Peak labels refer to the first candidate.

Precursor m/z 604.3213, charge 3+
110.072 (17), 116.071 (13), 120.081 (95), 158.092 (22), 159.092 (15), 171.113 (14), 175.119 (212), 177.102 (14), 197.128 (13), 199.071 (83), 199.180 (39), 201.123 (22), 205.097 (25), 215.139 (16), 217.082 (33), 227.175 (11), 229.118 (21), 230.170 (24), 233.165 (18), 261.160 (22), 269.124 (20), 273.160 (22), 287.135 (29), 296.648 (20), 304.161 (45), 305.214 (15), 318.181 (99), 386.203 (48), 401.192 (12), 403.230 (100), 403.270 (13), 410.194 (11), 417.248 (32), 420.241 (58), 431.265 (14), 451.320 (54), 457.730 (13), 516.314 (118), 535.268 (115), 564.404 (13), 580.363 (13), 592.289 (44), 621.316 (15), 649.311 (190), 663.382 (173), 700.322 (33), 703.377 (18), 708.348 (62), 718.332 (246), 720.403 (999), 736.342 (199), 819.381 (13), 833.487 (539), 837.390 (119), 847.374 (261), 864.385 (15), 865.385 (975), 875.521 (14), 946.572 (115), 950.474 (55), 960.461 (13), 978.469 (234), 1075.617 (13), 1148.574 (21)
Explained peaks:
120.081  imm(F)
158.092  y1-NH3
171.113  int IG
175.119  y1
177.102  int GF-CO
199.071  int SE-H2O
199.180  int II-CO
201.123  int VE-CO
205.097  int GF
217.082  int SE
227.175  int II
229.118  int VE
233.165  int FI-CO
261.160  int FI
287.135  y2-NH3
304.161  y2
305.214  cleaved tag
318.181  int IGF
386.203  y3-NH3
403.230  y3
417.248  y7(2+)
420.241  b1
431.265  int IIGF
516.314  y4
535.268  b2
592.289  b3
621.316  a4
649.311  b4
663.382  y5
703.377  y6-NH3
708.348  a5
718.332  b5-H2O
720.403  y6
736.342  b5
833.487  y7
837.390  a6
847.374  b6-H2O
865.385  b6
946.572  y8
950.474  a7
960.461  b7-H2O
978.469  b7
1075.617  y9
1148.574  b9
Suggested sequence: (tmtpro)-DDGGSEIIGFIVER - 99%
Modifications: a TMTpro tag on the N-terminus
Elemental formula: C73[13C]7H128N18[15N]2O27
Calculated monoisotopic mass: 1809.9433 Da
Error: -0.7 ppm
Explained intensity: 94%
Taxon: Python bivittatus
Measured neutral mass: 1809.942 Da
Order taken from the database: none

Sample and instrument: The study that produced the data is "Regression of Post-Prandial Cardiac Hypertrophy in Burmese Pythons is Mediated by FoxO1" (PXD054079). The sample was prepared from Python bivittatus. Recorded for this sample: material: heart ventricle tissue; mixed: pooled feeding timepoints (TMT multiplex). The proteins underwent trypsin digestion. Note that the instrument was Q Exactive HF-X. Note that fragments of known charge are reported as if singly charged.